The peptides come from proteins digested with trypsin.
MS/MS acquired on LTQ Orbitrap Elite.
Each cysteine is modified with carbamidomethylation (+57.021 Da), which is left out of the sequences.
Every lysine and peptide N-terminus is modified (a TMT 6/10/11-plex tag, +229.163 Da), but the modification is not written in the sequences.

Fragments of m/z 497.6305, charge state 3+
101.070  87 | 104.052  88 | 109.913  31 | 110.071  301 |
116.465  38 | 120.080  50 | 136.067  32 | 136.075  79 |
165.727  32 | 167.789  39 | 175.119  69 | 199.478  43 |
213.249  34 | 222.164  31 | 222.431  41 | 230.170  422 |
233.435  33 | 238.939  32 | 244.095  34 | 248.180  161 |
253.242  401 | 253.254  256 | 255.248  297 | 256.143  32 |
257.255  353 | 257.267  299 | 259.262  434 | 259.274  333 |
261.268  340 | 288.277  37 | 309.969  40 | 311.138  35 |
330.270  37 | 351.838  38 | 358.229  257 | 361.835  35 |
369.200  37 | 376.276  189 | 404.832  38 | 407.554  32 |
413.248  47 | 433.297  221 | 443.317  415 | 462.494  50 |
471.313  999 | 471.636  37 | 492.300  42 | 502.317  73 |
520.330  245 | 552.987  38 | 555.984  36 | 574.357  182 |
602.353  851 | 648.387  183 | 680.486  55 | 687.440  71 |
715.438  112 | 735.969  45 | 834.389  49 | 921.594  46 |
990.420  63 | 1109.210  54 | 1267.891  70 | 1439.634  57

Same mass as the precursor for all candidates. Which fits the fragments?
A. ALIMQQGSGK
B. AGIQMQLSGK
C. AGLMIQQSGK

Option: C; peptide: AGLMIQQSGK.

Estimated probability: 99%
Peak identities: imm Q 101.070, imm M 104.052, cleaved tag 230.170, b2 358.229, y1 376.276, y2 433.297, a3 443.317, b3 471.313, y3-H2O 502.317, y3 520.330, a4 574.357, b4 602.353, y4 648.387, a5 687.440, b5 715.438